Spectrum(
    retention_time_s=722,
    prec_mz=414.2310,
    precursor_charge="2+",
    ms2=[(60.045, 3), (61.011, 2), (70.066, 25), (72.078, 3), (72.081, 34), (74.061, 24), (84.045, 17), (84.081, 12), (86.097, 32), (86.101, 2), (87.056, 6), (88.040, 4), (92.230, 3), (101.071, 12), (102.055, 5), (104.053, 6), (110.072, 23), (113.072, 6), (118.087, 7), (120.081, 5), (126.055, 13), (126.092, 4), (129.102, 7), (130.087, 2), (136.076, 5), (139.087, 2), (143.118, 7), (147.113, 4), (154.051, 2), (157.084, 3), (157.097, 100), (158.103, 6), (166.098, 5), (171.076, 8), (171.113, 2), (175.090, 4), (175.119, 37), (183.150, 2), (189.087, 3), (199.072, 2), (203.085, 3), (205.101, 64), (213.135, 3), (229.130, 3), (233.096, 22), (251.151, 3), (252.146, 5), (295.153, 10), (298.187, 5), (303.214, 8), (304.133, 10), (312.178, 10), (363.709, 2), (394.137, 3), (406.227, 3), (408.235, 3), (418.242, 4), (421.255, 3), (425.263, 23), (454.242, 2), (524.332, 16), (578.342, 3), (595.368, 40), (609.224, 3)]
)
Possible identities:
1. TMAVIHR (prob. 99%)
Modified residues: none; Molecular formula: C35H62N12O9S; Monoisotopic mass: 826.4483 Da; Precursor mass error: -1.1 ppm; Matched intensity: 55%; Bond coverage: 6 of 6; Measured neutral mass: 826.447 Da; Residues the ladder does not order: none
Interpreted peaks: 72.081 (immonium V); 74.061 (a1); 86.097 (immonium L/I); 104.053 (immonium M); 110.072 (immonium H); 143.118 (int AV-CO); 171.113 (int AV); 175.090 (int MA-CO); 175.119 (y1); 203.085 (int MA); 205.101 (a2); 233.096 (b2); 251.151 (int IH); 295.153 (y2-NH3); 298.187 (y5++); 304.133 (b3); 312.178 (y2); 363.709 (y6++); 408.235 (y3-NH3); 421.255 (int AVIH); 425.263 (y3); 524.332 (y4); 578.342 (y5-NH3); 595.368 (y5)

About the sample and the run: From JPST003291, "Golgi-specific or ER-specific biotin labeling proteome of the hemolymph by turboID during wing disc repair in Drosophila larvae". organism=Drosophila melanogaster. Sample conditions: material: larval hemolymph; genotype: fat body Mgat2-V5-TurboID (Golgi-targeted); treatment: wing disc ablation. The proteins were cleaved with trypsin. Tandem mass spectra were obtained on Q Exactive by means of HCD fragmentation.